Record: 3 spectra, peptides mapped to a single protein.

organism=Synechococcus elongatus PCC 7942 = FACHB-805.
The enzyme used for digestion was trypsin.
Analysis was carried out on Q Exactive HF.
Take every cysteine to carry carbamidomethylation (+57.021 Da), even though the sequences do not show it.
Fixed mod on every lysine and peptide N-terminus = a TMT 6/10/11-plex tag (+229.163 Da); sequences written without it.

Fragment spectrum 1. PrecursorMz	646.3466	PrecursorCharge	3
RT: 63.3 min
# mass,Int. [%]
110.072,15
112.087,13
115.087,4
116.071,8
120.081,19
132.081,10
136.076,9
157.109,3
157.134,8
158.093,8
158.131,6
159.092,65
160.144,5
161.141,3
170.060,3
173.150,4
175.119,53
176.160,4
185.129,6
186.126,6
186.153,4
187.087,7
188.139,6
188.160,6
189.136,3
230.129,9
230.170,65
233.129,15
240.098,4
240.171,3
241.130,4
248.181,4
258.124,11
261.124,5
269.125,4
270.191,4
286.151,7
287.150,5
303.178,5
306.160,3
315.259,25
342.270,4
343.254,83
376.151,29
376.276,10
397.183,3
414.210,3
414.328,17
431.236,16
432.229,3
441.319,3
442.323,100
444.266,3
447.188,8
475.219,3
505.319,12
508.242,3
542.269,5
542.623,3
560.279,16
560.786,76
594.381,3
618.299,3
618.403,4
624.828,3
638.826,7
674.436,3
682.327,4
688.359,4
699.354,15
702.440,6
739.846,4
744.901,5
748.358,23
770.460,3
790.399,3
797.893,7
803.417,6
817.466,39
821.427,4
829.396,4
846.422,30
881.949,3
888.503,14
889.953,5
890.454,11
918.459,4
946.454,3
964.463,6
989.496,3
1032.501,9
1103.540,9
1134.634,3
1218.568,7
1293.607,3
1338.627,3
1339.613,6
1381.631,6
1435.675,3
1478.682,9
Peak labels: 175.119 y1 | 303.178 y2 | 431.236 y3 | 560.279 y4 | 432.229 y6++ | 560.786 y8++ | 618.299 y9++ | 748.358 y11++ | 797.893 y12++ | 343.254 b1 | 442.323 b2 | 702.440 b4 | 817.466 b5 | 888.503 b6 | 157.109 y1-H2O | 158.093 y1-NH3 | 286.151 y2-NH3 | 414.210 y3-NH3 | 542.269 y4-H2O | 699.354 y5-NH3 | 846.422 y6-NH3 | 1032.501 y7-NH3 | 1103.540 y8-NH3 | 1218.568 y9-NH3 | 1381.631 y10-NH3 | 1478.682 y11-NH3 | 739.846 y11-NH3++ | 744.901 b10-H2O++ | 315.259 a1 | 414.328 a2 | 230.129 int AW-CO | 233.129 int PY-CO | 258.124 int AW | 261.124 int PY | 376.151 int PYD | 447.188 int PYDA | 475.219 int VPYD | 112.087 imm. R-NH3 | 120.081 imm. F | 136.076 imm. Y | 159.092 imm. W | 230.170 cleaved tag
Best candidate: LVPYDAWFREQQR
Certainty: 99%

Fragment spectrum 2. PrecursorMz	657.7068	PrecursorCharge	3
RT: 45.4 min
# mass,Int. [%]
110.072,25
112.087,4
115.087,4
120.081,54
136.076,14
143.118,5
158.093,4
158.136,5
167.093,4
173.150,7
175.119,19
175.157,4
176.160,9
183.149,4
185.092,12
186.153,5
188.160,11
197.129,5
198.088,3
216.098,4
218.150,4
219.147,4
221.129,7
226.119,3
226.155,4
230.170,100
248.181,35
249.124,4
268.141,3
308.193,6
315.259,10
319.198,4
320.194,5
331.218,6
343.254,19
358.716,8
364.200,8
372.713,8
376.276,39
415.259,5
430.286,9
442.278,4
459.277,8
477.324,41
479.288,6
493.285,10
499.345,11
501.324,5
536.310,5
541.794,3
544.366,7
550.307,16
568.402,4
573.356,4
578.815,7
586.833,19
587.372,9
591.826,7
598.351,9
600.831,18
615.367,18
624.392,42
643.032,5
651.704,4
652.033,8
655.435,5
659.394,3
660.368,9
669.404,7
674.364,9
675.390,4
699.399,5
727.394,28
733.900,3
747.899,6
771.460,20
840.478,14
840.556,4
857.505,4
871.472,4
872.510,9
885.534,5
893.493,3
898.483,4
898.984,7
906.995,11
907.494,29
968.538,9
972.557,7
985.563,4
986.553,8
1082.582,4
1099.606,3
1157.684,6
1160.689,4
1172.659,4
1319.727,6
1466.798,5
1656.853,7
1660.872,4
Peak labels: 376.276 y1 | 477.324 y2 | 624.392 y3 | 771.460 y4 | 872.510 y5 | 986.553 y6 | 331.218 b1 | 459.277 b2 | 308.193 b3++ | 372.713 b4++ | 857.505 b5 | 985.563 b6 | 493.285 b6++ | 1099.606 b7 | 550.307 b7++ | 600.831 b8++ | 674.364 b9++ | 747.899 b10++ | 598.351 b3-NH3 | 727.394 b4-NH3 | 364.200 b4-NH3++ | 840.478 b5-NH3 | 968.538 b6-NH3 | 1082.582 b7-NH3 | 541.794 b7-NH3++ | 591.826 b8-H2O++ | 651.704 parent-H2O+++ | 652.033 parent-NH3+++ | 198.088 int NT-H2O | 216.098 int NT | 221.129 int TF-CO | 249.124 int TF | 112.087 imm. R-NH3 | 120.081 imm. F | 230.170 cleaved tag
Best candidate: TQRELQNTFFTK
Certainty: 99%

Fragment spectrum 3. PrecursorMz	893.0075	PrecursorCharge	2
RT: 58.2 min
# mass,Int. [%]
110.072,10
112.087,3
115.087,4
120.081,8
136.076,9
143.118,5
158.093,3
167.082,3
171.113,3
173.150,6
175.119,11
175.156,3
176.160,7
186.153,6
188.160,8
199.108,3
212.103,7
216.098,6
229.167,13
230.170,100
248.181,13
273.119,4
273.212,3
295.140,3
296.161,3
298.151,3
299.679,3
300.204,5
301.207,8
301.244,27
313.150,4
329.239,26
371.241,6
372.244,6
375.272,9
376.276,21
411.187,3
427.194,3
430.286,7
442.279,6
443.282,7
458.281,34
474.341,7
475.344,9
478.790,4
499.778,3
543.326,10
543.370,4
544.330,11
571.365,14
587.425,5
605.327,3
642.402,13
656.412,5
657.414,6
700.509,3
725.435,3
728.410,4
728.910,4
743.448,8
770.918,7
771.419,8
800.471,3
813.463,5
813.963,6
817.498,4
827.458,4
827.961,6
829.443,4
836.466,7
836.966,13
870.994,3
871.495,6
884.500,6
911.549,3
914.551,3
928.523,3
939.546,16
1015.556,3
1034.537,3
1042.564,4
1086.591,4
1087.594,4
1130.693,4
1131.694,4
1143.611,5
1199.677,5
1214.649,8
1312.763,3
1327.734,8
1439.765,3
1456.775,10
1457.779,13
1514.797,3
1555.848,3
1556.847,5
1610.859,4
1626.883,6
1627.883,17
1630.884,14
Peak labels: 829.443 y8 | 1042.564 y10 | 1143.611 y11 | 1214.649 y12 | 1327.734 y13 | 1456.775 y14 | 329.239 b1 | 458.281 b2 | 571.365 b3 | 642.402 b4 | 743.448 b5 | 800.471 b6 | 478.790 b7++ | 770.918 b13++ | 827.458 b14++ | 725.435 b5-H2O | 939.546 b7-NH3 | 301.244 a1 | 430.286 a2 | 543.370 a3 | 884.500 parent-NH3++ | 273.119 int NTG | 295.140 int PNT-H2O | 313.150 int PNT | 427.194 int PNTN | 112.087 imm. R-NH3 | 230.170 cleaved tag | 771.419 b13++ iso1 | 827.961 b14++ iso1 | 1457.779 y14 iso1
Best candidate: VELATGRPNTNTGLL
Certainty: 99%

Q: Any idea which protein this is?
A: Phycobilisome 7.8 kDa linker polypeptide, allophycocyanin-associated, core (apcC, P06114, Synechococcus sp.).

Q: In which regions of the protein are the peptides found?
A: TQRELQNTFFTK (18-29), LVPYDAWFREQQR (30-42), VELATGRPNTNTGLL (53-67).

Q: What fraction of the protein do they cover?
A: The peptides include 40 of the 67 residues of the protein (60%).